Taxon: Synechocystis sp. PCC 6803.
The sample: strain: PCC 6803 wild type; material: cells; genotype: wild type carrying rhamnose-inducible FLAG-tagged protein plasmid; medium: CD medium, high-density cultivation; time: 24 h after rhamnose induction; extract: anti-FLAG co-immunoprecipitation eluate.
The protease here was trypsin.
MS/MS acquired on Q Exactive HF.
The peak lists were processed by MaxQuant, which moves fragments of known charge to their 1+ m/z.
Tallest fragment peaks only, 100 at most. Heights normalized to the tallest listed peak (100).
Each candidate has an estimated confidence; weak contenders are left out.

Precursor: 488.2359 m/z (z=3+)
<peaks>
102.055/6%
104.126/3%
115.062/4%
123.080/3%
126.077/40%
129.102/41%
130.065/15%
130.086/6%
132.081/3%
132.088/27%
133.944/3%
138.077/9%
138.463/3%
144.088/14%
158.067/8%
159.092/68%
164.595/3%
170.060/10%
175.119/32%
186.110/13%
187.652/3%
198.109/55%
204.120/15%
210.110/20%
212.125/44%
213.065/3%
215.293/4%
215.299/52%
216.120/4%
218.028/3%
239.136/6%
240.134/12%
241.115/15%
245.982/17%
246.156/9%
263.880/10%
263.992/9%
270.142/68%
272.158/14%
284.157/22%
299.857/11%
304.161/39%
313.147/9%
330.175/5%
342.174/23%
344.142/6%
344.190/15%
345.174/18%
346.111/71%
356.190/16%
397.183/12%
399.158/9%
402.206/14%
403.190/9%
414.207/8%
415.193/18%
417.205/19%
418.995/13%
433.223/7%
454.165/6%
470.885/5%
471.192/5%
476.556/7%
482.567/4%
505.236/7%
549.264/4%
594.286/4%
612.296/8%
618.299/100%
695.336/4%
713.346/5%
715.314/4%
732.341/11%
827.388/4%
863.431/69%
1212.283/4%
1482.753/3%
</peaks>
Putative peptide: EKKEDTNWQER 99%
Mods: none; Elemental formula: C61H95N19O23; Matched intensity: 26%; Bonds covered: 4 of 10; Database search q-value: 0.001; Precursor neutral mass: 1461.686 Da; Order taken from the database: E1-T6, W8-Q9
Peak identities: 102.055 = a1; 159.092 = W immonium; 175.119 = y1; 240.134 = b2-H2O; 241.115 = b2-NH3; 304.161 = y2; 414.207 = y3-H2O; 415.193 = y3-NH3; 612.296 = b5-H2O; 618.299 = y4; 713.346 = b6-H2O; 715.314 = y5-NH3; 732.341 = y5; 827.388 = b7-H2O